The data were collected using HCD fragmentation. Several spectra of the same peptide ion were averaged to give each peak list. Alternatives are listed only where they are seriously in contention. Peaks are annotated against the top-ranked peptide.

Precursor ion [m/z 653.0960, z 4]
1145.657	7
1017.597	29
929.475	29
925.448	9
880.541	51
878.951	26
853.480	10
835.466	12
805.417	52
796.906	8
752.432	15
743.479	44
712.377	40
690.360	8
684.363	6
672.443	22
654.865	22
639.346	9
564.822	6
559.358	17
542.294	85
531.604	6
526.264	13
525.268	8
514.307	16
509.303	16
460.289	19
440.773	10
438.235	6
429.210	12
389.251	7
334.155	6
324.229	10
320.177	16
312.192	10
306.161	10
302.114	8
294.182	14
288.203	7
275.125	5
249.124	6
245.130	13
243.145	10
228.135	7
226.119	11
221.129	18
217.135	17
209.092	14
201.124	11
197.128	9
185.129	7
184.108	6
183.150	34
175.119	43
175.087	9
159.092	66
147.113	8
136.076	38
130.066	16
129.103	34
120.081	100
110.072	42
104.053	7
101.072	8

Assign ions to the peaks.
175.119 -> y1; 288.203 -> y2; 389.251 -> y3; 460.289 -> y4; 559.358 -> y5; 672.443 -> y6; 743.479 -> y7; 880.541 -> y8; 440.773 -> y8²⁺; 294.182 -> y8³⁺; 1017.597 -> y9; 509.303 -> y9²⁺; 1145.657 -> y10; 654.865 -> y11²⁺; 712.377 -> y12²⁺; 805.417 -> y13²⁺; 878.951 -> y14²⁺; 929.475 -> y15²⁺; 243.145 -> b2; 429.210 -> b4; 542.294 -> b5; 639.346 -> b6; 320.177 -> b6²⁺; 752.432 -> b7; 853.480 -> b8; 564.822 -> y10-NH3²⁺; 226.119 -> b2-NH3; 525.268 -> b5-NH3; 835.466 -> b8-H2O; 514.307 -> a5; 185.129 -> int. AL; 221.129 -> int. TF-CO; 249.124 -> int. TF; 275.125 -> int. HH; 302.114 -> int. WD; 306.161 -> int. FW-CO; 312.192 -> int. PLT; 324.229 -> int. IPL; 334.155 -> int. FW; 101.072 -> imm Q; 110.072 -> imm H; 120.081 -> imm F; 136.076 -> imm Y; 159.092 -> imm W

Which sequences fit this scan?
1. NKADIPLTFWDYQHHALVATIR, 99%